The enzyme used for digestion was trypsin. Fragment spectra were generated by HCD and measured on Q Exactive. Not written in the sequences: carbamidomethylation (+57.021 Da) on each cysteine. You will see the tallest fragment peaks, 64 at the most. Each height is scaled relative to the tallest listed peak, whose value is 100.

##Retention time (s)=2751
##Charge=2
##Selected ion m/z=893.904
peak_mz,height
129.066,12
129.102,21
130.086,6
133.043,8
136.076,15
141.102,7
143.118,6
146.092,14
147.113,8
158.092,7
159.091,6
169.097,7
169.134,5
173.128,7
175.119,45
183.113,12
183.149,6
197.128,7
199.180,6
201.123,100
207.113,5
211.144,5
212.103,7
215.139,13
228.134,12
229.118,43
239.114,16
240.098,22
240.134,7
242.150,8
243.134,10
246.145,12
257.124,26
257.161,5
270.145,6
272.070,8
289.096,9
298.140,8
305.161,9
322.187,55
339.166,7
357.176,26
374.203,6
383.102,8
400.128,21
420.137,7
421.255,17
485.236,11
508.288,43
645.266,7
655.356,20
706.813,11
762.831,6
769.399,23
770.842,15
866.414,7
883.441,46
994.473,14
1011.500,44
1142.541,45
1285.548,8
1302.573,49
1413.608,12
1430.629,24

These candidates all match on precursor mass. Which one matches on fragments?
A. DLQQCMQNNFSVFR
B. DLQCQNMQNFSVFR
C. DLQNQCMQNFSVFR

Result: A, DLQQCMQNNFSVFR.

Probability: 99%
Fragment annotation:
y1: 175.119
y2: 322.187
y3: 421.255
y4: 508.288
y5: 655.356
y6: 769.399
y7: 883.441
y8: 1011.500
y9: 1142.541
y10: 1302.573
y11: 1430.629
b2: 229.118
b3: 357.176
b4: 485.236
b5: 645.266
y1-NH3: 158.092
y2-NH3: 305.161
y7-NH3: 866.414
y8-NH3: 994.473
y10-NH3: 1285.548
y11-NH3: 1413.608
y11-H2O^2: 706.813
y12-H2O^2: 770.842
b3-H2O: 339.166
a2: 201.123
internal LQ: 242.150
internal QQ: 257.124
internal QC: 289.096
internal QCM: 420.137
imm. C(cam): 133.043